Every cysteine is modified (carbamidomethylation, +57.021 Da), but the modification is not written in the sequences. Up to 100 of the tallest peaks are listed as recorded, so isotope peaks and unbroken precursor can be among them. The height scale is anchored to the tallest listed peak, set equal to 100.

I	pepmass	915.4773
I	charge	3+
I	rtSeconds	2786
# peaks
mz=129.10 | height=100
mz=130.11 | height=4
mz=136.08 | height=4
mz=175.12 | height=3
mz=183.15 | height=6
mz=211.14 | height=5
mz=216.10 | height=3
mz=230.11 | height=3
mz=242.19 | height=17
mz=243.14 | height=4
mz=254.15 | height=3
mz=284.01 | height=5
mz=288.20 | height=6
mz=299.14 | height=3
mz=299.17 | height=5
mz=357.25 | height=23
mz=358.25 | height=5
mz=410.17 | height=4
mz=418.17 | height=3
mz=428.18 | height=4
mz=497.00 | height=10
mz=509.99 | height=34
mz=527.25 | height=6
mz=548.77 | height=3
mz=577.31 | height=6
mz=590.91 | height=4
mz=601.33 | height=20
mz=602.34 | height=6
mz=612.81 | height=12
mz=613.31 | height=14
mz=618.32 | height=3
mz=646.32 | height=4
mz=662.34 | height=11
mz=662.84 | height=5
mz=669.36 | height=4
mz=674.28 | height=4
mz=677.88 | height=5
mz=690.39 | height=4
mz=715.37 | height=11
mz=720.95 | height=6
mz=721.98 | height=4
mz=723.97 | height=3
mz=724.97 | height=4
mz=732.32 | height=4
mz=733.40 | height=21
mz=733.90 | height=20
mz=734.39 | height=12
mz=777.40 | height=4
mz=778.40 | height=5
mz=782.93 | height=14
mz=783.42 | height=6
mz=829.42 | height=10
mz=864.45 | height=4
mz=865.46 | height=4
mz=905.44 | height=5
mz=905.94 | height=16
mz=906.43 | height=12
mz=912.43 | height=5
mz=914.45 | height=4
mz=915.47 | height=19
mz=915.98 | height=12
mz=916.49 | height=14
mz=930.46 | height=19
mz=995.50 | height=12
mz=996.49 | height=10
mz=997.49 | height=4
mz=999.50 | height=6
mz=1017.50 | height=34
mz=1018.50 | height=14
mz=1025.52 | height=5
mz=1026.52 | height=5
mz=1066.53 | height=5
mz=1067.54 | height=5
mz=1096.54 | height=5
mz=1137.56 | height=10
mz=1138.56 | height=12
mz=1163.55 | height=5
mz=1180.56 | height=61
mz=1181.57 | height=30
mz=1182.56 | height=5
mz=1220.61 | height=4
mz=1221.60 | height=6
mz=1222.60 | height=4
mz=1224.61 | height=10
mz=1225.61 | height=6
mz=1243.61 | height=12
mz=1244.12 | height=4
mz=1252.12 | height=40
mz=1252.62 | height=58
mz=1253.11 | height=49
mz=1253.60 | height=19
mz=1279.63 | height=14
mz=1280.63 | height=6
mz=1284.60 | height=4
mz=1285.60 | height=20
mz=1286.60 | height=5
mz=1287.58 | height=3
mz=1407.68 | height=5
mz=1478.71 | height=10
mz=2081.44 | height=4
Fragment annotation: 175.12 = y1 +R, 288.20 = y2 +L, 601.33 = y5 +PSE, 715.37 = y6 +N, 829.42 = y7 +N, 930.46 = y8 +T, 1017.50 = y9 +S, 1180.56 = y10 +Y, 1279.63 = y11 +V, 1407.68 = y12 +Q, 1478.71 = y13 +A, 1252.12 = y22^2, 242.19 = b2 +IK, 577.31 = b10^2, 669.36 = b12^2 +LA, 733.40 = b13^2 +Q, 782.93 = b14^2 +V, 864.45 = b15^2 +Y, 999.50 = y9-H2O, 1163.55 = y10-NH3, 1243.61 = y22-NH3^2, 1220.61 = b22-NH3^2, 915.47 = prec^3, 183.15 = internal-PL-CO, 211.14 = internal-PL, 216.10 = internal-TN, 243.14 = internal-EL, 299.14 = internal-NPS, 299.17 = internal-AQV, 428.18 = internal-NPSE, 136.08 = imm(Y), 602.34 = y5 13C, 1018.50 = y9 13C, 1181.57 = y10 13C, 1244.12 = y22-NH3^2 13C, 1252.62 = y22^2 13C, 1253.11 = y22^2 13C2, 1280.63 = y11 13C
Sequence: IKPLSNAYHELAQVYSTNNPSELR (confidence 0.99)
Elemental formula: C121H190N34O39
Intensity explained: 49%
Bond coverage: 13 of 23
From protein: COP9 signalosome complex subunit 3 (COPS3, Q9UNS2)
Protein positions: 253-276
Protein's organism: Homo sapiens
Residues the ladder does not order: I1-K2, P3-E10, P20-E22

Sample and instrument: The specimen is from Homo sapiens. Fragmentation type: HCD.